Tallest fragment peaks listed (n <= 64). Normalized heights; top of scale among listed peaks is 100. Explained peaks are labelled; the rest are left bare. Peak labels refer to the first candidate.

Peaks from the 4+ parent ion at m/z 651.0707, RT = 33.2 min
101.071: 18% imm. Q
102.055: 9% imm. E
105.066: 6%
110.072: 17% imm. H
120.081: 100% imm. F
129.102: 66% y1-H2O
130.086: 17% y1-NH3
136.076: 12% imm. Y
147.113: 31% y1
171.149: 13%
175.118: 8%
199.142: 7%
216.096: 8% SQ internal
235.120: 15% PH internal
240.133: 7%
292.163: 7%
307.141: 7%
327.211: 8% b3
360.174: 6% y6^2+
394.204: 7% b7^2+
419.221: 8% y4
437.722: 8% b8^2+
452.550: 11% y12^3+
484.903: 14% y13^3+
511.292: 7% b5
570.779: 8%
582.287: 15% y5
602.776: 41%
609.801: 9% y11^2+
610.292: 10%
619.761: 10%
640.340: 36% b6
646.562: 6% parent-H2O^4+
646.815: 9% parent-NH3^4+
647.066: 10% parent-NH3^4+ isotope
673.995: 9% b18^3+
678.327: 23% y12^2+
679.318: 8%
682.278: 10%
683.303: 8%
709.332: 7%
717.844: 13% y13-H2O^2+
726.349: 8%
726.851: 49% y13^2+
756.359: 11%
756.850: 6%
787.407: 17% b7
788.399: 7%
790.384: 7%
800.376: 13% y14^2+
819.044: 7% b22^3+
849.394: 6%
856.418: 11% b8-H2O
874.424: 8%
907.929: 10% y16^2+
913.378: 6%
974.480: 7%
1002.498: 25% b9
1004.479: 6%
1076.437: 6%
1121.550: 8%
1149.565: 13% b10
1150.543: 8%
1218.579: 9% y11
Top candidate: GRLPSEFSQFPHGQKGQ(+0.98)HYSGQK
Reliability: 50%
Next best: GRLPSEFSQFPHGQ(+0.98)KGQHYSGQK, probability 50%
The fragments leave the site open.
Measured neutral mass: 2600.254 Da

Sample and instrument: Sample origin: Homo sapiens. Experimental condition: material: ejaculated spermatozoa. Enzyme: trypsin. For these spectra the fragmentation method was HCD.